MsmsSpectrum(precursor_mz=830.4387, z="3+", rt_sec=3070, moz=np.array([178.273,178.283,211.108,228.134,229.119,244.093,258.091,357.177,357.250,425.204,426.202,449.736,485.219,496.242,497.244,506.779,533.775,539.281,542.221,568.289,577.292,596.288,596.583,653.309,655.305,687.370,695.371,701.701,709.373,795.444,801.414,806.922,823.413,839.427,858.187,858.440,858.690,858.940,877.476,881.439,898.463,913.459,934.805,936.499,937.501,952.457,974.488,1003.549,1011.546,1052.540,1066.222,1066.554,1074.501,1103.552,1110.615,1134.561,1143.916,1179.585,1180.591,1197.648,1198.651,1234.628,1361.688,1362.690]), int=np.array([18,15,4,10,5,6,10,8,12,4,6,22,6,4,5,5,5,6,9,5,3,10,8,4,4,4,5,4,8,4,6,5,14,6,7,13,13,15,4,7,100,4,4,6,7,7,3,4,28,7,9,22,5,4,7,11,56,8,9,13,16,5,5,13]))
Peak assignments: 357.250 is y3; 687.370 is y6; 801.414 is y7; 898.463 is y8; 449.736 is y8^2; 1011.546 is y9; 1110.615 is y10; 1197.648 is y11; 228.134 is b2; 485.219 is b4; 653.309 is b6; 823.413 is b8; 936.499 is b9; 1179.585 is b11; 881.439 is y8-NH3; 211.108 is b2-NH3; 1361.688 is b13-H2O; 229.119 is internal-ID; 244.093 is internal-DQ; 258.091 is internal-PC[Carbamidomethyl]; 357.177 is internal-IDQ; 542.221 is internal-PNSNE; 596.288 is internal-PC[Carbamidomethyl]PAGI; 1180.591 is b11 iso1; 1198.651 is y11 iso1
Peptide call: LNPC[Carbamidomethyl]PAGIIDQLSVIPNSNEPLK (99%)
Modifications: carbamidomethylation on C4
Elemental formula: C109H181N29O35S
Precursor error: -2.1 ppm
Intensity explained: 50%
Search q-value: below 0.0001
Measured neutral mass: 2488.294 Da
Residues whose order the peaks leave open: L1-N2, P3-C4, P5-A6, G7-I8, D10-Q11, S18-E20, P21-K23

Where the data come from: The study's record names Homo sapiens and Mus musculus. Sample conditions: genotype: JMJD5 wild type. The protease here was trypsin. Fragmentation by HCD; spectra measured on Orbitrap Fusion Lumos.